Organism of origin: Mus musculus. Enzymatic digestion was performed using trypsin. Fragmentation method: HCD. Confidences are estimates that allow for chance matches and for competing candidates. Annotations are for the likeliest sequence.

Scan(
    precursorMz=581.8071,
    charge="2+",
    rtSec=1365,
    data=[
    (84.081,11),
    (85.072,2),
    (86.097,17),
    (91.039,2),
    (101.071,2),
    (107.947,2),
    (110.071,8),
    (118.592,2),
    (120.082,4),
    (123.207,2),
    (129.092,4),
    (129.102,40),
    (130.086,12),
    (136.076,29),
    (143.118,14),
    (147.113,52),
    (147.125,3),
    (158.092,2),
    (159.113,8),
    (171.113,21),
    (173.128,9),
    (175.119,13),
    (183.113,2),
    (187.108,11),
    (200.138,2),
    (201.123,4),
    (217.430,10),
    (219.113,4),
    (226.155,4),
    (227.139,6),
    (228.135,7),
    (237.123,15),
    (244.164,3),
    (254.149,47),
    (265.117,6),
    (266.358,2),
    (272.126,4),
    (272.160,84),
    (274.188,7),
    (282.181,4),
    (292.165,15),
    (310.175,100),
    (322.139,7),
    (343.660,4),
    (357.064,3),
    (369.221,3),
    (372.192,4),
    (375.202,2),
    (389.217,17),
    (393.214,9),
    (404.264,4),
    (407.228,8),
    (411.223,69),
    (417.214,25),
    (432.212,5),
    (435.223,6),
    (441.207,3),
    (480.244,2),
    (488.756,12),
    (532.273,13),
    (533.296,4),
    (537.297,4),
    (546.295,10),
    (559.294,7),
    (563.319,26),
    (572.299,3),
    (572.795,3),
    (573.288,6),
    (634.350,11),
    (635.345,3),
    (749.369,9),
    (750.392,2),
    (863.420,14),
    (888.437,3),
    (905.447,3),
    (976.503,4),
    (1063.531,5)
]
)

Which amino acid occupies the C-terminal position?
Lysine [K].

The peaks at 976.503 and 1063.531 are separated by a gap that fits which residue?
The gap is 87.028, which matches serine (S), residue mass 87.032.

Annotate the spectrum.
m/z 147.113: y1
m/z 404.264: y3
m/z 533.296: y4
m/z 634.350: y5
m/z 749.369: y6
m/z 863.420: y7
m/z 432.212: y7^2
m/z 976.503: y8
m/z 488.756: y8^2
m/z 1063.531: y9
m/z 532.273: y9^2
m/z 187.108: b2
m/z 129.102: y1-18
m/z 130.086: y1-17
m/z 480.244: y8-17^2
m/z 282.181: b3-18
m/z 159.113: a2
m/z 572.795: precursor-18^2
m/z 573.288: precursor-17^2
m/z 84.081: K-17 immonium
m/z 86.097: L/I immonium

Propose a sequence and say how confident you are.
* VSLNDTETRK (prob. 0.99)